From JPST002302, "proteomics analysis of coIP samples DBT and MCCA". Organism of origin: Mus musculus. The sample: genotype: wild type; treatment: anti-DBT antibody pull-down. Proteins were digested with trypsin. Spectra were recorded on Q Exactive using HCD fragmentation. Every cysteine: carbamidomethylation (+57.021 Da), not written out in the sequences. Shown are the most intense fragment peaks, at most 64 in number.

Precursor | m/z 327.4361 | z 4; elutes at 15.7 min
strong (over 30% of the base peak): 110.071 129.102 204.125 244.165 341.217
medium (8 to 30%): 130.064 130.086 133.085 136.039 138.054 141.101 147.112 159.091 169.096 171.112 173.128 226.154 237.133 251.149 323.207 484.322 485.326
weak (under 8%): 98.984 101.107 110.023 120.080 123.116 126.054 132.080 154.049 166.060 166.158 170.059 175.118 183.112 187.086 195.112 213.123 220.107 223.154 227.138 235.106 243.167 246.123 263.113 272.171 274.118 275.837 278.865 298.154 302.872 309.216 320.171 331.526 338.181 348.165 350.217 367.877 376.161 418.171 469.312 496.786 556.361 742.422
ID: NTVHLSWKPPK
Confidence: confident
Alternative assignments: n/a
Precursor error: -3.1 ppm
Matched intensity: 54%
Bonds covered: 6 of 10
Organism: Mus musculus
Observed mass: 1305.715 Da
Order taken from the database: N1-V3, H4-L5, S6-W7
Ions assigned: 101.107 K immonium; 110.071 H immonium; 129.102 y1-H2O; 130.086 y1-NH3; 147.112 y1; 159.091 W immonium; 171.112 y3++; 226.154 y2-H2O; 227.138 y2-NH3; 244.165 y2; 320.171 int. TVH-H2O; 323.207 y3-H2O; 331.526 y8+++; 338.181 int. TVH; 341.217 y3; 350.217 int. VHL; 469.312 y4; 496.786 y8++; 742.422 y6